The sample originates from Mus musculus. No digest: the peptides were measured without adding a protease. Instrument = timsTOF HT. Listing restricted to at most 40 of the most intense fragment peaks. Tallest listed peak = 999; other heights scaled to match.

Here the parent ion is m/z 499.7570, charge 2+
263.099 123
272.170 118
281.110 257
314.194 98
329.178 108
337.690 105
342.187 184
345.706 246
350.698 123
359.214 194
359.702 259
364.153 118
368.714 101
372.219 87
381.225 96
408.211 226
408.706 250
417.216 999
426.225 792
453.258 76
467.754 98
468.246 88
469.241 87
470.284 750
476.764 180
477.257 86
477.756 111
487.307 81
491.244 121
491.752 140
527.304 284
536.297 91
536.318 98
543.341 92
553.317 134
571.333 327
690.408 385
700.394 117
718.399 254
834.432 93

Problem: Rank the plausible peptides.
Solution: RGQKTFDF [0.99]

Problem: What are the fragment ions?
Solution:
  417.216 b7(2+)
  470.284 b4
  690.408 a6
  571.333 b5
  359.702 b6(2+)
  281.110 y2
  718.399 b6
  408.706 b7-17(2+)
  408.211 b7-18(2+)
  342.187 b3
  553.317 b5-18
  263.099 y2-18
  350.698 b6-18(2+)
  491.244 p-17(2+)
  364.153 internal TFD
  700.394 b6-18
  314.194 a3
  453.258 b4-17

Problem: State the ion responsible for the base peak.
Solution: m/z 417.216 corresponds to b7(2+), i.e. the first 7 residues (RGQKTFD), charge 2+.

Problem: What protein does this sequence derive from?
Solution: 5'-nucleotidase domain-containing protein 1 (Nt5dc1, Q8C5P5), residues 161 to 168.

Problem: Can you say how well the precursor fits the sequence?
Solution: Since the calculated m/z is 499.7563, the error works out to +1.3 ppm.

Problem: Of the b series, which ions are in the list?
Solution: b3, b4, b5, b6 and b7.